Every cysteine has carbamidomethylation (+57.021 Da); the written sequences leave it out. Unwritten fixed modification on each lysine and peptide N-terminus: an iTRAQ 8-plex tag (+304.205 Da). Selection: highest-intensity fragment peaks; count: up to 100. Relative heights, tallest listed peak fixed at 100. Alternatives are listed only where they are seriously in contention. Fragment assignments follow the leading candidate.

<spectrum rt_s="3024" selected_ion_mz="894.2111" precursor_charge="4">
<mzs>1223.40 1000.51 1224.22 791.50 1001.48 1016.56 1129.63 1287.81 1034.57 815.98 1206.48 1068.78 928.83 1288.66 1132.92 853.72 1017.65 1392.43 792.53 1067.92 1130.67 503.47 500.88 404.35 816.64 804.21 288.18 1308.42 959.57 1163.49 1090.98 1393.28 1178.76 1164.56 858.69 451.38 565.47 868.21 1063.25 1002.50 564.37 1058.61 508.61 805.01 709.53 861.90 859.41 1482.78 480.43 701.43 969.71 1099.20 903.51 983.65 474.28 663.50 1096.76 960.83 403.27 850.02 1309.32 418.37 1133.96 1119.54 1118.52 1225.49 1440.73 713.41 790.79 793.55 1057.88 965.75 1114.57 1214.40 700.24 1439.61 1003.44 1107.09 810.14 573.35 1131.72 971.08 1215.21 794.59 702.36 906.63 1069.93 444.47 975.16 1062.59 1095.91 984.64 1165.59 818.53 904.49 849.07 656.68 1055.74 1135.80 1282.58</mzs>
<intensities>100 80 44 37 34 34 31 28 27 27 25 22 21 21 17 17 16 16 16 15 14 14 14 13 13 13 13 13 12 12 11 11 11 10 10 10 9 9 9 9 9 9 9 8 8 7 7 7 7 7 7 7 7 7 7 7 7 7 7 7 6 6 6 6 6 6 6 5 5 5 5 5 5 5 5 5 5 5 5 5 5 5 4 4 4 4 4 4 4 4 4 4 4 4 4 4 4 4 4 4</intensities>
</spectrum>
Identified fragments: y2 +LR 288.18, y3 +D 403.27, y4 +A 474.28, y5 +V 573.35, y6 +Q 701.43, y8 +SD 903.51, y9 +P 1000.51, y9^2 500.88, y10 +Y 1163.49, y12 +EM[Oxidation] 1439.61, y18^2 1223.40, y18^3 815.98, y19^3 +L 853.72, y20^2 +G 1308.42, y22^2 +PA 1392.43, y22^3 928.83, b1 +V 404.35, b2 +V 503.47, b3 +C 663.50, b4 +Q 791.50, b6 +PA 959.57, b7 +G 1016.56, b8 +L 1129.63, b8^2 565.47, b15^2 1132.92, b16^2 +M[Oxidation] 1206.48, b17^2 +Y 1287.81, b4 iso1 792.53, y8 iso1 904.49, y9 iso1 1001.48, b7 iso1 1017.65, b8 iso1 1130.67, y10 iso1 1164.56
Proposed peptides:
* VVCQPAGLPDKM[Oxidation]TIEM[Oxidation]YPSDQVADLR (0.99)
Modified residues: oxidation on M12 and oxidation on M16
Theoretical neutral mass: 3572.8138 Da
Precursor mass error: +0.4 ppm
Bond coverage: 17 of 25
From protein: Ubiquitin carboxyl-terminal hydrolase 34 (Usp34, A0A8I5ZVK3)
Protein positions: 1254-1279
Precursor neutral mass: 3572.815 Da
Order not fixed by the main ion series: P5-A6, P9-I14, S19-D20, L25-R26

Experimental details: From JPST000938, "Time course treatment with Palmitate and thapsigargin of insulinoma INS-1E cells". In terms of species, the sample is from Rattus rattus. Experimental condition: material: INS-1E insulinoma cells; strain: INS-1E. Digestion was done with trypsin. MS instrument: LTQ Orbitrap Velos | fragmentation: CID. Fragments were measured at unit resolution, so match them within 0.5 m/z.